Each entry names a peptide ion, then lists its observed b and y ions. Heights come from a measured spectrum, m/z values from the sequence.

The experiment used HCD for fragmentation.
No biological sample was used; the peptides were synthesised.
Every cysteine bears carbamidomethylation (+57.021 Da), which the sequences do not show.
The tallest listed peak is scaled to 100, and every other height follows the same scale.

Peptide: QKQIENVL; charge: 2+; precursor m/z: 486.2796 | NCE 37
132.102 [100] = y1
231.170 [23] = y2
257.161 [25] = b2
371.198 [10] = b6++
385.219 [36] = b3
422.250 [9] = y7++
498.303 [10] = b4
627.346 [18] = b5
741.389 [19] = b6

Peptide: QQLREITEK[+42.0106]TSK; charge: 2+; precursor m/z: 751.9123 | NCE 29
147.113 [34] = y1
234.145 [100] = y2
335.193 [74] = y3
505.298 [56] = y4
584.820 [14] = b9++
634.341 [13] = y5
635.344 [11] = b10++
678.859 [16] = b11++
735.388 [28] = y6
768.436 [37] = b6
848.472 [13] = y7
998.527 [87] = b8
1168.632 [70] = b9
1246.700 [11] = y10
1269.680 [58] = b10
1356.712 [42] = b11
1374.759 [12] = y11

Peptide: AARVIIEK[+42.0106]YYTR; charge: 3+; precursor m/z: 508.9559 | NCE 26
175.119 [4] = y1
220.119 [1] = y3++
256.171 [6] = b5++
276.167 [15] = y2
299.183 [2] = b3
301.650 [8] = y4++
312.713 [3] = b6++
386.703 [16] = y5++
398.251 [5] = b4
439.230 [57] = y3
451.224 [4] = y6++
462.287 [14] = b8++
507.766 [3] = y7++
511.335 [53] = b5
602.293 [100] = y4
624.419 [37] = b6
691.893 [3] = y10++
727.412 [2] = y11++
753.462 [22] = b7
772.399 [36] = y5
901.441 [30] = y6
923.567 [22] = b8
1014.525 [4] = y7
1086.631 [4] = b9

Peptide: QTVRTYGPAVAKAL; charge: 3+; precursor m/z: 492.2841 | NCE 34
132.102 [82] = y1
203.139 [71] = y2
230.114 [13] = b2
251.173 [9] = y5++
293.669 [4] = b5++
329.182 [20] = b3
331.234 [91] = y3
335.218 [100] = y7++
363.729 [4] = y8++
402.271 [87] = y4
403.711 [4] = b7++
452.238 [7] = b8++
485.283 [7] = b4
487.756 [4] = b9++
501.340 [62] = y5
572.377 [62] = y6
573.835 [7] = y11++
586.331 [13] = b5
623.369 [9] = y12++
669.429 [22] = y7
672.375 [7] = b13++
673.893 [7] = y13++
726.451 [16] = y8
749.394 [13] = b6
806.416 [56] = b7
974.505 [13] = b9
1073.574 [4] = b10
1144.611 [7] = b11

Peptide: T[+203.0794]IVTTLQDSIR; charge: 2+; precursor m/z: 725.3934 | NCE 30
175.119 [9] = y1
288.203 [3] = y2
375.235 [27] = y3
416.730 [3] = y7++
467.254 [4] = y8++
490.262 [11] = y4
516.788 [6] = y9++
517.287 [3] = b3
618.321 [26] = y5
731.405 [23] = y6
832.466 [35] = b6
933.500 [96] = y8
1032.568 [100] = y9

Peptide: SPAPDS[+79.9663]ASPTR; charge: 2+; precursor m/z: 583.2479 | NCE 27
175.119 [6] = y1
185.092 [46] = b2
256.129 [62] = b3
373.219 [21] = y3
455.687 [67] = y8++
468.209 [4] = b5
491.206 [35] = y9++
539.732 [19] = y10++
698.287 [11] = y6
910.367 [100] = y8
981.404 [24] = y9

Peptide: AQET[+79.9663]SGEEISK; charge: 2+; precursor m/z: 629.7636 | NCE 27
147.113 [13] = y1
200.103 [100] = b2
234.145 [43] = y2
329.146 [24] = b3
347.229 [14] = y3
476.271 [16] = y4
530.216 [8] = y9++
594.245 [23] = y10++
605.314 [4] = y5
662.336 [47] = y6
749.368 [39] = y7
783.256 [3] = b7
912.298 [4] = b8
930.382 [20] = y8
1025.382 [5] = b9
1059.424 [58] = y9